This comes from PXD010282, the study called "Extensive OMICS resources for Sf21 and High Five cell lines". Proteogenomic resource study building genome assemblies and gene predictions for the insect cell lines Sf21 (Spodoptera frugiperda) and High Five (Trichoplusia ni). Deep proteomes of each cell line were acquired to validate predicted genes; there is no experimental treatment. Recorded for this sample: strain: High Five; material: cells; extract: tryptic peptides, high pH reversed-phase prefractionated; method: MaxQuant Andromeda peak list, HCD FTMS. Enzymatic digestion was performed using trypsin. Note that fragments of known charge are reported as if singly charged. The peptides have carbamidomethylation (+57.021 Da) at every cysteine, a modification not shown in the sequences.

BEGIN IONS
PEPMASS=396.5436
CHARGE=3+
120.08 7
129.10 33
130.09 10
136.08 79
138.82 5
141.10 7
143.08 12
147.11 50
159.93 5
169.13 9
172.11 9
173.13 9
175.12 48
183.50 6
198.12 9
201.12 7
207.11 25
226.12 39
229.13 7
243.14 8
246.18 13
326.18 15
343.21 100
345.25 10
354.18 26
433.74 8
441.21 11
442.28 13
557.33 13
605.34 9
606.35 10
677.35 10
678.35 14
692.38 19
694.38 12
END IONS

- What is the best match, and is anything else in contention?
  {"AAPQQSYVPAR": "99%"}

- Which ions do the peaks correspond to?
  175.12 y1 +R | 343.21 y3 +PA | 172.11 y3²⁺ | 442.28 y4 +V | 605.34 y5 +Y | 692.38 y6 +S | 143.08 b2 +AA | 229.13 y2-NH3 | 326.18 y3-NH3 | 198.12 PQ-CO internal | 226.12 PQ internal | 354.18 PQQ internal | 441.21 PQQS internal | 136.08 imm(Y)

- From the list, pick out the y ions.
  y1, y3, y4, y5 and y6.

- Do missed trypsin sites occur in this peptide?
  No.

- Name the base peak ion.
  The ion observed at m/z 343.21 is y3. It represents the last 3 residues (PAR), charge 1+.

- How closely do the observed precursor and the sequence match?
  The expected m/z is 396.5438, making the error -0.4 ppm.